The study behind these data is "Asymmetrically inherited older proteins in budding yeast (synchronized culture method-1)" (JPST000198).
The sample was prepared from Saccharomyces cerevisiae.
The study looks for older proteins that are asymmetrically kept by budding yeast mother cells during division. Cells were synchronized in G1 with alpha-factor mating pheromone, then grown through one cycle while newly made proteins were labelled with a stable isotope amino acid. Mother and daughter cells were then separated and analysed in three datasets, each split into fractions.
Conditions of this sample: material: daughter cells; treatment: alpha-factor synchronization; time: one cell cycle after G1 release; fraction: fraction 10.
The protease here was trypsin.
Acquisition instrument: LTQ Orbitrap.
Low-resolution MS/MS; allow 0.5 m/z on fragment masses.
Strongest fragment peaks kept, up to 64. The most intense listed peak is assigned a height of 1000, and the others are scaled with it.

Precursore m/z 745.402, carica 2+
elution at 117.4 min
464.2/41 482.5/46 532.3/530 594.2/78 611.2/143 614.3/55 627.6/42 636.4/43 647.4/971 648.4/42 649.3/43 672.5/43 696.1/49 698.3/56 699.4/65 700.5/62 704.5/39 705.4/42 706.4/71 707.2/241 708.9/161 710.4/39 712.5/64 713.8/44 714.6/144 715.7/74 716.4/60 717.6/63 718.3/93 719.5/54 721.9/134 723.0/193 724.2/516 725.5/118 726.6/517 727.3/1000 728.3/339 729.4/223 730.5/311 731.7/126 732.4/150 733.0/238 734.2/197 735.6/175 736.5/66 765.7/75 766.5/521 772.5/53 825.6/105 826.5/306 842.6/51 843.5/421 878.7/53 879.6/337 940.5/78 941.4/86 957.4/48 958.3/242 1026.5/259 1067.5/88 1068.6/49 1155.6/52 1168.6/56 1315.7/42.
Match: AFNMFILDPIFR[Label:13C(6)]
Confidence in the match: 50%
Fragment ions: 464.2 (b4); 594.2 (b5-17); 611.2 (b5); 706.4 (b6-18); 707.2 (b6-17); 724.2 (b6); 766.5 (y6); 879.6 (y7); 1026.5 (y8)